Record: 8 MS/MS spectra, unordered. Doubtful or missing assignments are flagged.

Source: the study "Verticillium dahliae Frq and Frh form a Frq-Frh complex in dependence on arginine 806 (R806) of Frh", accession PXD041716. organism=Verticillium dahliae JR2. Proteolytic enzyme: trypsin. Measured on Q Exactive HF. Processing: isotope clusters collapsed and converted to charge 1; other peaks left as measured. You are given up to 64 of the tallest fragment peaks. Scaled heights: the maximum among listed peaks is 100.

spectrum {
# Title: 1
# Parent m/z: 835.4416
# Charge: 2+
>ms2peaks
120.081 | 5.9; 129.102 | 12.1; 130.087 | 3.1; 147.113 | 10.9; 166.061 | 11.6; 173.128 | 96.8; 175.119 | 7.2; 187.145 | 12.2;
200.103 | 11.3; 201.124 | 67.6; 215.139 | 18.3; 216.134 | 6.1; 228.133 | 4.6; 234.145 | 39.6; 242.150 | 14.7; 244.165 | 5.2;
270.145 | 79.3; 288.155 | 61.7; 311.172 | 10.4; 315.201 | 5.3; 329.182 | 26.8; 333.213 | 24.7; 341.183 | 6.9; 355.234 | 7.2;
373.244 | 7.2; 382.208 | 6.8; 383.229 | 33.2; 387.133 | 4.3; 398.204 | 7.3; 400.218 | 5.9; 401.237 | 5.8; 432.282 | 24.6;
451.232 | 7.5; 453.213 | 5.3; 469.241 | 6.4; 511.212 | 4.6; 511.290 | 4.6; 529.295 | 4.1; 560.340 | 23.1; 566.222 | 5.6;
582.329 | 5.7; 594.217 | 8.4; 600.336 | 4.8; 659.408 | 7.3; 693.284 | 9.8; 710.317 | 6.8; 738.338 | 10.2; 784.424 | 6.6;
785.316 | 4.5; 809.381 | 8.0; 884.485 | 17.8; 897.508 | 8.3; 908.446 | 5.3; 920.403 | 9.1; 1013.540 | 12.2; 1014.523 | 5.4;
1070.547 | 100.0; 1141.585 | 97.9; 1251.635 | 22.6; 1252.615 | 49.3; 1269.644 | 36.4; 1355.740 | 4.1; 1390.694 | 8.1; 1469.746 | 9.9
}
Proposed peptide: SISIQAGEN(-17.03)GAVQVVSK, medium
Assignments: 147.113 y1, 234.145 y2, 333.213 y3, 432.282 y4, 560.340 y5, 659.408 y6, 884.485 y9, 1070.547 y11, 1141.585 y12, 1269.644 y13, 201.124 b2, 288.155 b3, 401.237 b4, 529.295 b5, 600.336 b6, 129.102 y1-H2O, 130.087 y1-NH3, 216.134 y2-H2O, 315.201 y3-H2O, 1251.635 y13-H2O, 1252.615 y13-NH3, 270.145 b3-H2O, 383.229 b4-H2O, 511.290 b5-H2O, 582.329 b6-H2O, 173.128 a2, 373.244 a4, 200.103 internal QA, 228.133 internal VQ, 242.150 internal IQ, 311.172 internal SIQ-H2O, 329.182 internal SIQ, 400.218 internal SIQA

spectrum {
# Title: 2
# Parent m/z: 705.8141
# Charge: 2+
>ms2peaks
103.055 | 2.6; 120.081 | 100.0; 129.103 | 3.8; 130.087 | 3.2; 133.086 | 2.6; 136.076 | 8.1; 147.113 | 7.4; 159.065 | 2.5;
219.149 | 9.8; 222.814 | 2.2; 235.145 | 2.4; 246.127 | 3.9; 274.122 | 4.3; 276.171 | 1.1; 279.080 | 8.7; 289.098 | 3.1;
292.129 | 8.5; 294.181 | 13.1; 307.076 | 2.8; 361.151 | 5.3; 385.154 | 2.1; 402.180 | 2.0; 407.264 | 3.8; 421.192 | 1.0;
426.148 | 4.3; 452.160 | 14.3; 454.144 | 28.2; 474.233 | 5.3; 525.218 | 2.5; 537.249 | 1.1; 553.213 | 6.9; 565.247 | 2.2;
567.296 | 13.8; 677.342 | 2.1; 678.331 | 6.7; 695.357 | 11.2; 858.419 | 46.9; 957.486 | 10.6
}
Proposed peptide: C(+39.99)YFVYQC(+57.02)IFK, medium
Assignments: 147.113 y1, 294.181 y2, 407.264 y3, 567.296 y4, 695.357 y5, 858.419 y6, 957.486 y7, 307.076 b2, 454.144 b3, 553.213 b4, 129.103 y1-H2O, 130.087 y1-NH3, 276.171 y2-H2O, 678.331 y5-NH3, 279.080 a2, 426.148 a3, 525.218 a4, 246.127 internal C(+57.02)I-CO, 274.122 internal C(+57.02)I, 289.098 internal QC(+57.02), 292.129 internal YQ, 402.180 internal QC(+57.02)I, 421.192 internal C(+57.02)IF, 452.160 internal YQC(+57.02), 565.247 internal YQC(+57.02)I, 120.081 Imm-F, 136.076 Imm-Y

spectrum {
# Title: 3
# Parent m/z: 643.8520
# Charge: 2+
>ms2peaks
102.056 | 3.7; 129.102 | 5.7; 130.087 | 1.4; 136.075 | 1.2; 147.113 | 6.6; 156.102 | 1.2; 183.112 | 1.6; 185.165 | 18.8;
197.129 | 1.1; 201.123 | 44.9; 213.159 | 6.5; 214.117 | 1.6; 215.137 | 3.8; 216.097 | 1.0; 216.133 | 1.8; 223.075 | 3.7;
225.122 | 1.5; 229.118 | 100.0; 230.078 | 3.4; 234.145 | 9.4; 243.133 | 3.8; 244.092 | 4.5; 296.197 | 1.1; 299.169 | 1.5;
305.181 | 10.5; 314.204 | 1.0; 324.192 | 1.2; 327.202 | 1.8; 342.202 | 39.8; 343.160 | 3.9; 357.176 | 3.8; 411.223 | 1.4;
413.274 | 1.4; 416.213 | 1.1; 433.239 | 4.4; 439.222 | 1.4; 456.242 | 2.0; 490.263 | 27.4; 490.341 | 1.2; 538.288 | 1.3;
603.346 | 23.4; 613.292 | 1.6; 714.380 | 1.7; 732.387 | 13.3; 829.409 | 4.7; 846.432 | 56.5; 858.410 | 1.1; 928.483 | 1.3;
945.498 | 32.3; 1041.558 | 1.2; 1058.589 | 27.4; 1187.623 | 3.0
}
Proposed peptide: VELVNELGQASK, high
Modifications: none
Precursor mass error: +1.3 ppm
Bond coverage: 11 of 11
Residues the ladder does not order: none
Assignments: 147.113 y1, 234.145 y2, 305.181 y3, 433.239 y4, 490.263 y5, 603.346 y6, 732.387 y7, 846.432 y8, 945.498 y9, 1058.589 y10, 1187.623 y11, 229.118 b2, 342.202 b3, 129.102 y1-H2O, 130.087 y1-NH3, 216.133 y2-H2O, 416.213 y4-NH3, 714.380 y7-H2O, 829.409 y8-NH3, 928.483 y9-NH3, 1041.558 y10-NH3, 324.192 b3-H2O, 538.288 b5-NH3, 201.123 a2, 314.204 a3, 185.165 internal LV-CO, 213.159 internal LV, 214.117 internal VN, 215.137 internal EL-CO, 216.097 internal NE-CO, 225.122 internal EL-H2O, 243.133 internal EL, 244.092 internal NE, 299.169 internal LGQ, 327.202 internal LVN, 343.160 internal VNE, 357.176 internal NEL, 456.242 internal ELVN, 102.056 Imm-E

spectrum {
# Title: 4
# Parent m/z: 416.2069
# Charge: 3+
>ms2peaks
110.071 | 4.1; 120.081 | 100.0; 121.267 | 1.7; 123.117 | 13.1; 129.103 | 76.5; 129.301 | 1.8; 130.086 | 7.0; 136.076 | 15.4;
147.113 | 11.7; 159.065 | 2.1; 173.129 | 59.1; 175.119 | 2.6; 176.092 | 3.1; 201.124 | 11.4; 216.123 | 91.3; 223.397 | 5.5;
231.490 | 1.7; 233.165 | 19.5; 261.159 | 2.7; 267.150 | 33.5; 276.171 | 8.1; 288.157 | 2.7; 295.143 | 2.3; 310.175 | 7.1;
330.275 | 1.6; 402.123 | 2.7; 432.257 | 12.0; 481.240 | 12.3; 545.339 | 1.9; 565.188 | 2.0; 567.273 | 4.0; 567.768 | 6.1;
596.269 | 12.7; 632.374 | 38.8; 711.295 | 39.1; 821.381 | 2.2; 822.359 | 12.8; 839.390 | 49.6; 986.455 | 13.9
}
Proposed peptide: IFFKDDGNYK, high
Modifications: none
Precursor mass error: -3.3 ppm
Bond coverage: 8 of 9
From protein: Green fluorescent protein (GFP, P42212)
Protein positions: 98-107
Residues the ladder does not order: G7-N8
Assignments: 147.113 y1, 310.175 y2, 481.240 y4, 596.269 y5, 711.295 y6, 839.390 y7, 986.455 y8, 567.273 y9(2+), 261.159 b2, 129.103 y1-H2O, 130.086 y1-NH3, 821.381 y7-H2O, 822.359 y7-NH3, 233.165 a2, 267.150 internal FF-CO, 276.171 internal FK, 295.143 internal FF, 402.123 internal DDGN, 120.081 Imm-F, 136.076 Imm-Y

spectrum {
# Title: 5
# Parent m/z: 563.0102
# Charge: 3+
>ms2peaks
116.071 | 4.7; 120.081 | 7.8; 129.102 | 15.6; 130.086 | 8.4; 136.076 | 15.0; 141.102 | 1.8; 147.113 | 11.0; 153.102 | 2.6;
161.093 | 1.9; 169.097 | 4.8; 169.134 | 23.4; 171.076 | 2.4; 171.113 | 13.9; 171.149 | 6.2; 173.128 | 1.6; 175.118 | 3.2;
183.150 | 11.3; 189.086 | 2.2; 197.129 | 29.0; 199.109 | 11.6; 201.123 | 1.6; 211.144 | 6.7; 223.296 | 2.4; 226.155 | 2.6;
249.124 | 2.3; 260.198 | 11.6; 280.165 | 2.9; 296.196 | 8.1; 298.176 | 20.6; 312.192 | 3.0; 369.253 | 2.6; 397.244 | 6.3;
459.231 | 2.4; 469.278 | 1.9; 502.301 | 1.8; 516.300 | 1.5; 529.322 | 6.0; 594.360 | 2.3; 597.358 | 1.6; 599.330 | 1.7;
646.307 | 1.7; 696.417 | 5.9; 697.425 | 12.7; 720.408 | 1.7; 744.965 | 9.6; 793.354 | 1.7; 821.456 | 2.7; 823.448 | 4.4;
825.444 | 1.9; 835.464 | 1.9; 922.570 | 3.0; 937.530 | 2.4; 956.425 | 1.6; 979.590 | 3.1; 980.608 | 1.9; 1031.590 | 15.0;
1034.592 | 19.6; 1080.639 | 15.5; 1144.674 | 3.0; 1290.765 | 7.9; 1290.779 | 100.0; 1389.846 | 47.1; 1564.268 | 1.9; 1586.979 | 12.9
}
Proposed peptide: TPVVPLTGPKPSGPVLK, high
Modifications: none
Precursor mass error: +0.5 ppm
Bond coverage: 10 of 16
Residues the ladder does not order: T1-P2, P9-K10, P11-V15
Assignments: 147.113 y1, 260.198 y2, 697.425 y7, 922.570 y9, 979.590 y10, 1080.639 y11, 597.358 y12(2+), 1290.779 y13, 1389.846 y14, 744.965 y15(2+), 199.109 b2, 298.176 b3, 397.244 b4, 129.102 y1-H2O, 130.086 y1-NH3, 280.165 b3-H2O, 171.113 a2, 169.134 internal PV-CO, 183.150 internal PL-CO, 197.129 internal PV, 211.144 internal PL, 226.155 internal PK, 296.196 internal PVV, 312.192 internal PLT, 594.360 internal PLTGPK

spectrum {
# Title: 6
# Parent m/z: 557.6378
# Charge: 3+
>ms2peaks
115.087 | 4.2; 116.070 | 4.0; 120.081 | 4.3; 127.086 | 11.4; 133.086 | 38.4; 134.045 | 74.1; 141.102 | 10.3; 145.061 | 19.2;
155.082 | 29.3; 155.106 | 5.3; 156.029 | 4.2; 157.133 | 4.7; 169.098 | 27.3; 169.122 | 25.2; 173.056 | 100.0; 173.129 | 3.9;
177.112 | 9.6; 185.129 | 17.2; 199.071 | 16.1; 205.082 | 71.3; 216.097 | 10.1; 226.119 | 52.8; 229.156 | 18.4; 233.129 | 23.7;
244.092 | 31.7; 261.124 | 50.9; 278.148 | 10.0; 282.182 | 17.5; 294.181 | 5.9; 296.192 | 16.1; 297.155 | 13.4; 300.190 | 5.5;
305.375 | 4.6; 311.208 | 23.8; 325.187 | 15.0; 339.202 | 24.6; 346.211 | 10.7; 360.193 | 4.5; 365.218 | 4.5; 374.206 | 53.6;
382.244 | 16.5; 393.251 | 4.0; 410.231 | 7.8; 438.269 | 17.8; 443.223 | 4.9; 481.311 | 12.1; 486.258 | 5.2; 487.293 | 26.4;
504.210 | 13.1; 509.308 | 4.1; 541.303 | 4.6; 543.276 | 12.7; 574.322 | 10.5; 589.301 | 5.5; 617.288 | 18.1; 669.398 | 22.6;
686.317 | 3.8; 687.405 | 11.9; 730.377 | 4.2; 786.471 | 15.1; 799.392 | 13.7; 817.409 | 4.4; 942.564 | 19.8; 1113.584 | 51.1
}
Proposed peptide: DGAPYILSLVVGPALAD, high
Modifications: none
Precursor mass error: -0.7 ppm
Bond coverage: 10 of 16
From protein: Stress-response A/B barrel domain-containing protein (BJF96_g3860, A0A2J8EEQ1)
Protein positions: 128-144
Residues the ladder does not order: D1-G2, P4-Y5, L9-V11, P13-L15
Assignments: 134.045 y1, 205.082 y2, 486.258 y5, 543.276 y6, 173.056 b2, 244.092 b3, 504.210 b5, 617.288 b6, 730.377 b7, 817.409 b8, 799.392 b8-H2O, 145.061 a2, 216.097 a3, 589.301 a6, 226.119 internal GAP, 282.182 internal PAL, 300.190 internal SLV, 325.187 internal VGPA, 339.202 internal GPAL, 374.206 internal PYI, 487.293 internal PYIL, 574.322 internal PYILS, 687.405 internal PYILSL

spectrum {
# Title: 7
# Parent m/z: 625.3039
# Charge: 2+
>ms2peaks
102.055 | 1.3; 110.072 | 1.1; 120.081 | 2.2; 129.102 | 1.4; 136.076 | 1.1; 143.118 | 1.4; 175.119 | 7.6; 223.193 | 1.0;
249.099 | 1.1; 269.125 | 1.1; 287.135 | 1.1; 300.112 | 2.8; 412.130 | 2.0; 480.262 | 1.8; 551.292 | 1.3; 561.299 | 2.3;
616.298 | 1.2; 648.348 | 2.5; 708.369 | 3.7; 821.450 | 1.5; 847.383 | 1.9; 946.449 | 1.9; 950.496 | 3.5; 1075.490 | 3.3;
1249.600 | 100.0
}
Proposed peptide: C(+39.99)REIFSAVER, medium
Assignments: 175.119 y1, 561.299 y5, 708.369 y6, 821.450 y7, 950.496 y8, 300.112 b2, 847.383 b7, 946.449 b8, 1075.490 b9, 287.135 y2-NH3, 412.130 b3-NH3, 616.298 p-H2O(2+), 1249.600 p, 102.055 Imm-E, 120.081 Imm-F

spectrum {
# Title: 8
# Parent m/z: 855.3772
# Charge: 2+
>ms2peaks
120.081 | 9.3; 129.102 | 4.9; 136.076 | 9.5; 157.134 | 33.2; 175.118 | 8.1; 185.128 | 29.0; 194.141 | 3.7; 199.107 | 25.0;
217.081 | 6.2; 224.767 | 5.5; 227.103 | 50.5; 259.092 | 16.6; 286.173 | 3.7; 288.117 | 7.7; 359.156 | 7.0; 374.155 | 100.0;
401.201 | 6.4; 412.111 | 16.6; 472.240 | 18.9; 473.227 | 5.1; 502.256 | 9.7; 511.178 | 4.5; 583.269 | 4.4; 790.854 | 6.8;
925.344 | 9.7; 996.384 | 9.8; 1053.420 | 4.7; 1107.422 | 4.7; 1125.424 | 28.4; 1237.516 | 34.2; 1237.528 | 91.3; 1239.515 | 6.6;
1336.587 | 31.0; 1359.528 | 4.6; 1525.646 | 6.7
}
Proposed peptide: AITDAIEAGELDVPEE, carrying a calcium ion in place of two protons (+37.947 Da) at an undetermined site, fairly high
From protein: 60S ribosomal protein L12 (BJF96_g9574, A0A2J8F005)
Protein positions: 150-165
Assignments: 374.155 y3, 473.227 y4, 925.344 y8, 996.384 y9, 1125.424 y10, 1525.646 y14, 185.128 b2, 286.173 b3, 401.201 b4, 472.240 b5, 1237.528 b12, 1336.587 b13, 259.092 y2-H2O, 1107.422 y10-H2O, 157.134 a2, 199.107 internal PE-CO, 217.081 internal TD, 227.103 internal PE, 288.117 internal TDA